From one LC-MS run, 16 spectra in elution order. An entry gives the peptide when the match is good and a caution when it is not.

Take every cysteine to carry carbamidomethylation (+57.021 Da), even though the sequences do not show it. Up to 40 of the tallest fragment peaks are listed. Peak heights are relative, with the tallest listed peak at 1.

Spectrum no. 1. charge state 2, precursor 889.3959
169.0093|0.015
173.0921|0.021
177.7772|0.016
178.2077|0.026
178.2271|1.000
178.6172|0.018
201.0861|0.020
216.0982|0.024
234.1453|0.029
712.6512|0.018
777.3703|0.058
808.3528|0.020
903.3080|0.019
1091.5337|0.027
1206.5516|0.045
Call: NEN[+0.9840]GGVDTNVGNKEDSK
Conf.: 0.70
Runners-up: N[+0.9840]ENGGVDTNVGNKEDSK 0.15; something else 0.15
What each peak is (best match): 234.1453: y2 +SK, 777.3703: y7, 1091.5337: y10 +TNV, 1206.5516: y11 +D, 216.0982: a2

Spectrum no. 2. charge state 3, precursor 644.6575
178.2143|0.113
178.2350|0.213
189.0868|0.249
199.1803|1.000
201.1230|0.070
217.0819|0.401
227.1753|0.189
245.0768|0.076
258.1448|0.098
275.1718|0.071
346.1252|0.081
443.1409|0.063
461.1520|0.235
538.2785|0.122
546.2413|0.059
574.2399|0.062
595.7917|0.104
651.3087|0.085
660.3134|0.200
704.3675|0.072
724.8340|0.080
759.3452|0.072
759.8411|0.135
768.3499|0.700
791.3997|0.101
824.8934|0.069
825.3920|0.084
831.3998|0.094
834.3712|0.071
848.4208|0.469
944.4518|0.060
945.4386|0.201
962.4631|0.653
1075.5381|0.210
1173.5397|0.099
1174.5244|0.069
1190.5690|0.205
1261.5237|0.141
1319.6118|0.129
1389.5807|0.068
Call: VSKM[+15.9949]EIHQNRGFESPR picked at isotope +1
Conf.: 0.30
Runners-up: something else 0.70
What each peak is: 848.4208: y7, 962.4631: y8 +N, 704.3675: b6, 831.3998: y7-NH3, 944.4518: y8-H2O, 945.4386: y8-NH3

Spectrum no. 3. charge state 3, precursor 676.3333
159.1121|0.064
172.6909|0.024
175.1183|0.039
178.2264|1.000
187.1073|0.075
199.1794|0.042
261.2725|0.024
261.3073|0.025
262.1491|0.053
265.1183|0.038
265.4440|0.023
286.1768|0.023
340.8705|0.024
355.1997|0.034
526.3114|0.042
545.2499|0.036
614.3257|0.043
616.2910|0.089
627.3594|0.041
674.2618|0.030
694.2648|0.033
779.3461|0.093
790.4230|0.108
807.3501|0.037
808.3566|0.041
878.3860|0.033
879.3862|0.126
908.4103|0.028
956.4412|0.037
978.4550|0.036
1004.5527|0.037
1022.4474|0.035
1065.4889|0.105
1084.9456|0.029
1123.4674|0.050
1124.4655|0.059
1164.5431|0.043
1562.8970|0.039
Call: CRIDAYQDTLYTHTLR picked at isotope +1
Conf.: 0.99
Runners-up: none in contention
Monoisotopic mass: 2024.9738 Da
What each peak is: 175.1183: y1 +R, 526.3114: y4 +HTL, 627.3594: y5 +T, 790.4230: y6 +Y, 1004.5527: y8 +TL, 545.2499: b4, 616.2910: b5 +A, 779.3461: b6 +Y, 1022.4474: b8 +QD, 1123.4674: b9 +T, 1124.4655: b9 iso1

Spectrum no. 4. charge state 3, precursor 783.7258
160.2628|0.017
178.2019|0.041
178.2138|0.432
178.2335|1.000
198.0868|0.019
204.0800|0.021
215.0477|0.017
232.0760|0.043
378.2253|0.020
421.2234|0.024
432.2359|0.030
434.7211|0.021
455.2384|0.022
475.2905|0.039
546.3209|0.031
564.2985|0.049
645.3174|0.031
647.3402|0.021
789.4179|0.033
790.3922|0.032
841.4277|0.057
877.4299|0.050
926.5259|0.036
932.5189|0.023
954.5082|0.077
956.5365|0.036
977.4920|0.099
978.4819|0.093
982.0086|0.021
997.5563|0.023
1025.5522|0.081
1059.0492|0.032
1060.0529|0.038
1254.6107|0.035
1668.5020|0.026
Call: ACGVTRPVIACSVTSN[+0.9840]EASQLK
Conf.: 0.65
Runners-up: ACGVTRPVIACSVTSNEASQLK picked at isotope +1 0.20; something else 0.15
What each peak is (best match): 475.2905: y4, 546.3209: y5 +A, 790.3922: y7 +N[+0.9840]E, 877.4299: y8 +S, 978.4819: y9 +T, 232.0760: b2 +AC, 645.3174: b6, 841.4277: b8 +PV, 421.2234: b8++, 954.5082: b9 +I, 1025.5522: b10 +A, 1254.6107: b12-H2O, 204.0800: a2, 926.5259: a9

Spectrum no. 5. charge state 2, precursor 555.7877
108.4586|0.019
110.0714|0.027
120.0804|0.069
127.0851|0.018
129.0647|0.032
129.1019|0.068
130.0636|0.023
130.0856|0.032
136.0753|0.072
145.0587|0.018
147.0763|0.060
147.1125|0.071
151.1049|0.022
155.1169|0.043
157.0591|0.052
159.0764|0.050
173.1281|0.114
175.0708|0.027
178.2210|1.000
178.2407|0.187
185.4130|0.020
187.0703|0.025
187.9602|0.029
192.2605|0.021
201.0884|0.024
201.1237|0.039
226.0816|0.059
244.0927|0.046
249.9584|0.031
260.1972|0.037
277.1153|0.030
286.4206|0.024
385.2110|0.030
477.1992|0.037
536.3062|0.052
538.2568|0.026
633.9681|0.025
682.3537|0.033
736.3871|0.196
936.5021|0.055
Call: SSSIAEFELK
Conf.: 0.99
Runners-up: none in contention
Monoisotopic mass: 1109.5605 Da; Specificity: one end was not made by the enzyme
What each peak is: 147.1125: y1 +K, 260.1972: y2 +L, 536.3062: y4 +FE, 736.3871: y6 +AE, 936.5021: y8 +SI, 175.0708: b2 +SS, 129.1019: y1-H2O, 130.0856: y1-NH3, 157.0591: b2-H2O, 244.0927: b3-H2O, 147.0763: a2, 477.1992: int(AEFE), 120.0804: imm. F

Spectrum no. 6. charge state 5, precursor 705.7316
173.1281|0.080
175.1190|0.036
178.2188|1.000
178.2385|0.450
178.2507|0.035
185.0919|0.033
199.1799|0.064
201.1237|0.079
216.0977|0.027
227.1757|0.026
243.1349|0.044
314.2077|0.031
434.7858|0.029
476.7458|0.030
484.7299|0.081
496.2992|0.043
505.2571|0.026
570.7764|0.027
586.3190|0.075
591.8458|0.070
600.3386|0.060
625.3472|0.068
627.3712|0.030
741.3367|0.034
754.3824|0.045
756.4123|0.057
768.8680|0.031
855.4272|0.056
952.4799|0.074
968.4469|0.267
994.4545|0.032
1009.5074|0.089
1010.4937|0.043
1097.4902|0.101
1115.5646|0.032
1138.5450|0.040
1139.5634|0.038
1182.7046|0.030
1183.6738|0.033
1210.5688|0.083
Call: M[+15.9949]ESQNQPSHENPIVHEIPSDVEGPTEELAHR picked at isotope +2
Conf.: 0.85
Runners-up: something else 0.15
Monoisotopic mass: 3521.6117 Da
What each peak is: 175.1190: y1 +R, 496.2992: y4 +LAH, 625.3472: y5 +E, 754.3824: y6 +E, 855.4272: y7 +T, 952.4799: y8 +P, 476.7458: y8++, 1009.5074: y9 +G, 505.2571: y9++, 1138.5450: y10 +E, 768.8680: y14++

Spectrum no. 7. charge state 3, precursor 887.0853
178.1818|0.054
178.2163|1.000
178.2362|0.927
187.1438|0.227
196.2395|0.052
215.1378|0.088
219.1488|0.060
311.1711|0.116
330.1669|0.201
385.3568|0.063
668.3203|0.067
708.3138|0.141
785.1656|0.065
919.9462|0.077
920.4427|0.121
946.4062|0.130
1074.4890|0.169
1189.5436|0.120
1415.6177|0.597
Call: TLDFVEDPVNIPEDKPENDCGVR picked at isotope +1
Conf.: 0.90
Runners-up: none in contention
Monoisotopic mass: 2657.2279 Da
What each peak is: 946.4062: y8, 1074.4890: y9 +K, 1189.5436: y10 +D, 1415.6177: y12 +PE, 708.3138: y12++, 919.9462: y16++, 215.1378: b2 +TL, 330.1669: b3 +D, 187.1438: a2, 311.1711: int(PVN), 920.4427: y16++ iso1

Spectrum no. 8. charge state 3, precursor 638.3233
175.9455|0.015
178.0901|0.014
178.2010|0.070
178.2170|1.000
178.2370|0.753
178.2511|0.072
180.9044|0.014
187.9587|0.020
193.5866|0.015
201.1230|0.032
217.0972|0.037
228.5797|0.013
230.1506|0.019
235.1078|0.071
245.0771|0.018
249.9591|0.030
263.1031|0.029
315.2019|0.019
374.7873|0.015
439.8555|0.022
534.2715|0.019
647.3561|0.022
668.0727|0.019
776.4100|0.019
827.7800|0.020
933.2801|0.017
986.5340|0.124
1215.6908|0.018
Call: FDESFATKPLELCNLK picked at isotope +1
Conf.: 0.90
Runners-up: none in contention
Monoisotopic mass: 1910.9448 Da
What each peak is: 534.2715: y4, 647.3561: y5 +L, 986.5340: y8 +PLE, 263.1031: b2 +FD, 235.1078: a2

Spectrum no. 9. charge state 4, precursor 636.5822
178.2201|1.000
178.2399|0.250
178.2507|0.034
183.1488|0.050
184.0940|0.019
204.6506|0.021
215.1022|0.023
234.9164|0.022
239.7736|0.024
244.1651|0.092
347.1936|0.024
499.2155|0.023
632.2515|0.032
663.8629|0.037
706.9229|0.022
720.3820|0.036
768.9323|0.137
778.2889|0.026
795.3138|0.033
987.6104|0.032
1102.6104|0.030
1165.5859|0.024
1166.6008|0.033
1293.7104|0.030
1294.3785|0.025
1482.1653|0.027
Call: VDSQSDYPIPLSHDGIFANLKPK picked at isotope +2
Conf.: 0.90
Runners-up: none in contention
Monoisotopic mass: 2540.2911 Da
What each peak is: 244.1651: y2 +PK, 663.8629: y12++, 768.9323: y14++ +PL, 215.1022: b2 +VD, 632.2515: b6, 795.3138: b7 +Y, 499.2155: b5-H2O, 778.2889: b7-NH3

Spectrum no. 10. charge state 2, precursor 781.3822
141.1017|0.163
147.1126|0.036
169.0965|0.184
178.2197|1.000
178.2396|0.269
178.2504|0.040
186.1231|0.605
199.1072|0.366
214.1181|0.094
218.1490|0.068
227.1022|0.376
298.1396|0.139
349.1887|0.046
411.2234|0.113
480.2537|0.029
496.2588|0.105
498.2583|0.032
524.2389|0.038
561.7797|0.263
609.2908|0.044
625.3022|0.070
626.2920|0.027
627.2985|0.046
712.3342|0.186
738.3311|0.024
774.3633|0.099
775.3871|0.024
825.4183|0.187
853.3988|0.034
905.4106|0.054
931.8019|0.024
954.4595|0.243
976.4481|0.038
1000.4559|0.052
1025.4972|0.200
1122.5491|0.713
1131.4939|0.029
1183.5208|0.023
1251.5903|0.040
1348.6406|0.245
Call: NVPEPAELSEFMAK
Conf.: 0.99
Runners-up: none in contention
Monoisotopic mass: 1560.7494 Da; Specificity: one end was not made by the enzyme
What each peak is: 147.1126: y1 +K, 218.1490: y2 +A, 349.1887: y3 +M, 496.2588: y4 +F, 625.3022: y5 +E, 712.3342: y6 +S, 825.4183: y7 +L, 954.4595: y8 +E, 1025.4972: y9 +A, 1122.5491: y10 +P, 561.7797: y10++, 1251.5903: y11 +E, 626.2920: y11++, 1348.6406: y12 +P, 214.1181: b2 +NV, 186.1231: a2, 141.1017: int(PA-CO), 169.0965: int(PA), 199.1072: int(PE-CO), 227.1022: int(PE), 298.1396: int(EPA), 411.2234: int(PAEL), 498.2583: int(PAELS), 627.2985: int(PAELSE)

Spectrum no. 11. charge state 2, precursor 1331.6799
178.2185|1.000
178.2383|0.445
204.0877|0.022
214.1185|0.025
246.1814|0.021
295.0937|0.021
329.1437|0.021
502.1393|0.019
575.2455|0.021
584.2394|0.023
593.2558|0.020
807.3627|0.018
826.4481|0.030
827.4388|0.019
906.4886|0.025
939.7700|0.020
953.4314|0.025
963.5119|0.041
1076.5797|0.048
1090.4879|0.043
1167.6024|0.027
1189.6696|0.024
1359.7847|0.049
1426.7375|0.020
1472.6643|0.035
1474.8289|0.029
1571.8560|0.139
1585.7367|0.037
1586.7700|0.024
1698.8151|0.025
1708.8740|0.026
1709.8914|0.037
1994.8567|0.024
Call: NVDYTAAAFHPDGLILGTGTSQSVVK picked at isotope +1
Conf.: 0.90
Runners-up: none in contention
Monoisotopic mass: 2660.3446 Da
What each peak is: 246.1814: y2 +VK, 906.4886: y9, 963.5119: y10 +G, 1076.5797: y11 +L, 1189.6696: y12 +I, 1359.7847: y14 +GL, 1474.8289: y15 +D, 1571.8560: y16 +P, 214.1185: b2 +NV, 329.1437: b3 +D, 593.2558: b5 +YT, 953.4314: b9, 1090.4879: b10 +H, 1472.6643: b14, 1585.7367: b15 +I, 1698.8151: b16 +L, 575.2455: b5-H2O

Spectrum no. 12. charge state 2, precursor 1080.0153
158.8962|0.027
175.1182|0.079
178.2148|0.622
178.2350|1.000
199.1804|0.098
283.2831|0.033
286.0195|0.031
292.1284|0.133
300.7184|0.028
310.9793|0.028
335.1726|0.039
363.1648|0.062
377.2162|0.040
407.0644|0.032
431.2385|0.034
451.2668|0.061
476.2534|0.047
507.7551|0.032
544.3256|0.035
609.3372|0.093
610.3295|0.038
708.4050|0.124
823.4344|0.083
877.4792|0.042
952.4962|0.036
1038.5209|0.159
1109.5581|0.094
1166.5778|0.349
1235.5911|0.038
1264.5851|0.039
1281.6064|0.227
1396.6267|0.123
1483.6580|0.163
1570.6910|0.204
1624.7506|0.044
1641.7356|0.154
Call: LLSGFASSDN[+0.9840]GASQDVSAYLR
Conf.: 0.99
Runners-up: none in contention
Monoisotopic mass: 2158.0178 Da
What each peak is: 175.1182: y1 +R, 451.2668: y3 +YL, 609.3372: y5 +SA, 708.4050: y6 +V, 823.4344: y7 +D, 1038.5209: y9 +SQ, 1109.5581: y10 +A, 1166.5778: y11 +G, 1281.6064: y12 +N[+0.9840], 1396.6267: y13 +D, 1483.6580: y14 +S, 1570.6910: y15 +S, 1641.7356: y16 +A, 1264.5851: y12-NH3, 199.1804: a2, 292.1284: int(SGF), 363.1648: int(SGFA)

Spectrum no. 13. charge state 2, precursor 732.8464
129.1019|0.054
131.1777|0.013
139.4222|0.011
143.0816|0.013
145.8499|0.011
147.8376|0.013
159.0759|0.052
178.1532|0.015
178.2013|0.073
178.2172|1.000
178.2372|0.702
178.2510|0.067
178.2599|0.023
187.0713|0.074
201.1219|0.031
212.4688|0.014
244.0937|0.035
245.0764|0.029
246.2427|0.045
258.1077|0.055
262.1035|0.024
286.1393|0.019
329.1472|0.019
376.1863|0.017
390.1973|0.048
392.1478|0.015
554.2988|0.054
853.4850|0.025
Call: DAAAELEDFIKQD
Conf.: 0.90
Runners-up: none in contention
Monoisotopic mass: 1463.6780 Da; Specificity: one end was not made by the enzyme
What each peak is: 262.1035: y2 +QD, 390.1973: y3 +K, 187.0713: b2 +DA, 258.1077: b3 +A, 329.1472: b4 +A, 244.0937: y2-H2O, 245.0764: y2-NH3, 159.0759: a2

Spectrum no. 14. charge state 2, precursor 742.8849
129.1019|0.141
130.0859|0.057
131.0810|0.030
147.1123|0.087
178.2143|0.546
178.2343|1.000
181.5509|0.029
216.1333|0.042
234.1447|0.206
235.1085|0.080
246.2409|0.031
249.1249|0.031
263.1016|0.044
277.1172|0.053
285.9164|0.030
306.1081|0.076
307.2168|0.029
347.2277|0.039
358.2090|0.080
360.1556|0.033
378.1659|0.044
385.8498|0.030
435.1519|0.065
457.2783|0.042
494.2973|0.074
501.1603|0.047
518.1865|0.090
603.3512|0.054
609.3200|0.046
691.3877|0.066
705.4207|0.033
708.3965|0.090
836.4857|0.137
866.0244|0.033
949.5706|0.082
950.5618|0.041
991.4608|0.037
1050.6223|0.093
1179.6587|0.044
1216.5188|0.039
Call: [+43.0058]-DFETLKVDFLSK
Conf.: 0.85
Runners-up: something else 0.15
Monoisotopic mass: 1483.7559 Da; From protein: Glutathione S-transferase class-mu 26 kDa isozyme (P08515); Location: 114-125
What each peak is: 147.1123: y1 +K, 234.1447: y2 +S, 347.2277: y3 +L, 494.2973: y4 +F, 609.3200: y5 +D, 708.3965: y6 +V, 836.4857: y7 +K, 949.5706: y8 +L, 1050.6223: y9 +T, 1179.6587: y10 +E, 306.1081: b2 +[+43.0058]-DF, 435.1519: b3 +E, 991.4608: b8, 129.1019: y1-H2O, 130.0859: y1-NH3, 216.1333: y2-H2O, 518.1865: b4-H2O, 360.1556: int(FET-H2O), 378.1659: int(FET)

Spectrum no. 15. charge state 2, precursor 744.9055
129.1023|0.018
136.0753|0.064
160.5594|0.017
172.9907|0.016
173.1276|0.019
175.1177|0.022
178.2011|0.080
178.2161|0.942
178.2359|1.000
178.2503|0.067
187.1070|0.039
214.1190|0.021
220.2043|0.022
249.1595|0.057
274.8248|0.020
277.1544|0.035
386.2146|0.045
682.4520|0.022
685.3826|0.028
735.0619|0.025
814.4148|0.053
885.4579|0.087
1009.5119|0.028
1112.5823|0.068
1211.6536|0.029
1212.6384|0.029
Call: LYVNLAELWPNR picked at isotope +1
Conf.: 0.99
Runners-up: none in contention
Monoisotopic mass: 1486.7932 Da
What each peak is: 175.1177: y1 +R, 386.2146: y3 +PN, 685.3826: y5 +LW, 814.4148: y6 +E, 885.4579: y7 +A, 1112.5823: y9 +NL, 1211.6536: y10 +V, 277.1544: b2 +LY, 249.1595: a2, 136.0753: imm. Y

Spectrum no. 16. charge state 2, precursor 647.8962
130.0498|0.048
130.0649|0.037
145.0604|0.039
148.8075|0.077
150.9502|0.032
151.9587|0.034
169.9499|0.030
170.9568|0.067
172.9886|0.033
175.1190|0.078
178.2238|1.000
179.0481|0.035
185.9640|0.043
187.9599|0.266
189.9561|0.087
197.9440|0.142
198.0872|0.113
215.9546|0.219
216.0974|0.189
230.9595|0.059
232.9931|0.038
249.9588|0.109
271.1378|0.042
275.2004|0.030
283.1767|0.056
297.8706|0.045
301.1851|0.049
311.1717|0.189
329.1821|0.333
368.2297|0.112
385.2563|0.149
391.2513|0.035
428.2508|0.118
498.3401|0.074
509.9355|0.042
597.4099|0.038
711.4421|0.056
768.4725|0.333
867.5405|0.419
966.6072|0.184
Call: [+43.0058]-ATLVVGNVLPLR
Conf.: 0.85
Runners-up: something else 0.15
Monoisotopic mass: 1293.7769 Da
What each peak is: 175.1190: y1 +R, 385.2563: y3 +PL, 498.3401: y4 +L, 597.4099: y5 +V, 768.4725: y7 +GN, 867.5405: y8 +V, 966.6072: y9 +V, 216.0974: b2 +[+43.0058]-AT, 329.1821: b3 +L, 428.2508: b4 +V, 368.2297: y3-NH3, 198.0872: b2-H2O, 311.1717: b3-H2O, 301.1851: a3, 271.1378: int(VGN)

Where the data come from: Biological source: Arabidopsis thaliana. The study asks whether the Arabidopsis histone chaperone ASF1 works with the HIRA (H3.3) or CAF-1 (H3.1) deposition pathway. Immunoprecipitation-mass spectrometry of tagged ASF1A and ASF1B from inflorescences identified interacting proteins, alongside genetic, chromatin and transcriptomic analyses of asf1 mutants. Conditions of this sample: strain: Col-0; method: IP-MS, 140 min gradient, Orbitrap. The peptides result from digestion with trypsin. Fragmentation type: HCD.